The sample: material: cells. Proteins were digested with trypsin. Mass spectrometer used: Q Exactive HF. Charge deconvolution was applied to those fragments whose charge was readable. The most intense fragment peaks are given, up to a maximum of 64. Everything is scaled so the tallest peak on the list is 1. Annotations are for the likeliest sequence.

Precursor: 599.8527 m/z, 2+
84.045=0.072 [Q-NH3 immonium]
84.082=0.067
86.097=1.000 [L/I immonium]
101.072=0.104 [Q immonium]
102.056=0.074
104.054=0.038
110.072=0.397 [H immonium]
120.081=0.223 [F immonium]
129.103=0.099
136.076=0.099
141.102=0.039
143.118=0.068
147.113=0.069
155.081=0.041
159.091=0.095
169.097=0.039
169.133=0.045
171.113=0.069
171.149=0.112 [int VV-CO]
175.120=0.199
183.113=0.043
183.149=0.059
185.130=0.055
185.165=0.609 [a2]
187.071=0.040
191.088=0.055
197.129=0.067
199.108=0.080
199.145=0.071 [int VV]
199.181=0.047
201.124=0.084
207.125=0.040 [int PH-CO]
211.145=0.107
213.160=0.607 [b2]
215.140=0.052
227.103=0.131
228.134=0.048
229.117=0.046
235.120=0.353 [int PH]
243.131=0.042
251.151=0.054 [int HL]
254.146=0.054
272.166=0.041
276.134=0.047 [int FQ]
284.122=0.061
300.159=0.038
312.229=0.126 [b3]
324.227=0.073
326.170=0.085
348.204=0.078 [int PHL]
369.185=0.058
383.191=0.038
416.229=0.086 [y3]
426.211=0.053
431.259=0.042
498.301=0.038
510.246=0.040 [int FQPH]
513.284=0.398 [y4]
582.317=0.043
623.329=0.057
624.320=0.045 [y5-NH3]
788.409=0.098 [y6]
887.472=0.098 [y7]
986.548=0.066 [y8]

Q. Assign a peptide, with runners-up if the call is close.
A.
#1 VLVVFQPHLF	98%

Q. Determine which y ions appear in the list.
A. y3, y4, y6, y7 and y8.

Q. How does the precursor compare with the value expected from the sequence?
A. Expected m/z 599.8528; deviation -0.1 ppm.

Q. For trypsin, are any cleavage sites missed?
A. There are none.